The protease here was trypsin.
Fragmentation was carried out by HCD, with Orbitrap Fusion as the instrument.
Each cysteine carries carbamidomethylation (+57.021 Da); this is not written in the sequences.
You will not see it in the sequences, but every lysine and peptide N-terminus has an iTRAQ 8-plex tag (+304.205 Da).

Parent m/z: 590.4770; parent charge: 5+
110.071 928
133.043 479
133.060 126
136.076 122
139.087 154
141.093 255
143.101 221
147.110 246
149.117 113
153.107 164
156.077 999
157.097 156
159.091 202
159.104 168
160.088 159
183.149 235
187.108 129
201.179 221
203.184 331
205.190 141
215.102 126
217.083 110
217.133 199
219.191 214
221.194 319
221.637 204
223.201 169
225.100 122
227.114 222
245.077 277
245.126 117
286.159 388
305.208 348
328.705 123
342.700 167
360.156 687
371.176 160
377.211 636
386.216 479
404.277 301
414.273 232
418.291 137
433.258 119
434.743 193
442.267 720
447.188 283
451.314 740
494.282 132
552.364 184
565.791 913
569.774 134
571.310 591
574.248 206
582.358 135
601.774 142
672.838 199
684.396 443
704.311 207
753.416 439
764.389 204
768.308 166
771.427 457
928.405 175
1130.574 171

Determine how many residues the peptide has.
Number of residues: 22.

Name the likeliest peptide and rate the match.
- HEISPFDVDEICPISHHEM(ox)QAH: 95%

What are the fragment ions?
110.071: imm. H, 133.043: imm. C(cam), 156.077: y1, 187.108: DV-CO internal, 215.102: DV internal, 217.083: DE-CO internal, 217.133: PF-CO internal, 221.637: b1²⁺, 227.114: y2, 245.077: DE internal, 245.126: PF internal, 286.159: b2²⁺, 342.700: b3²⁺, 360.156: PFD internal, 371.176: ICP internal, 377.211: b4-H2O²⁺, 386.216: b4²⁺, 414.273: a1, 434.743: b5²⁺, 442.267: b1, 447.188: SPFD internal, 565.791: b7²⁺, 569.774: y10-CH4SO²⁺, 571.310: b2, 574.248: PFDVD internal, 601.774: y10²⁺, 672.838: b9²⁺, 684.396: b3, 704.311: y6-CH4SO, 753.416: b4-H2O, 768.308: y6, 771.427: b4, 928.405: y8-CH4SO, 1130.574: b7

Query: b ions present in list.
b1, b2, b3, b4, b5, b7 and b9.

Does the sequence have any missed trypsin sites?
None were missed.

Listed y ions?
y1, y2, y6 and y10.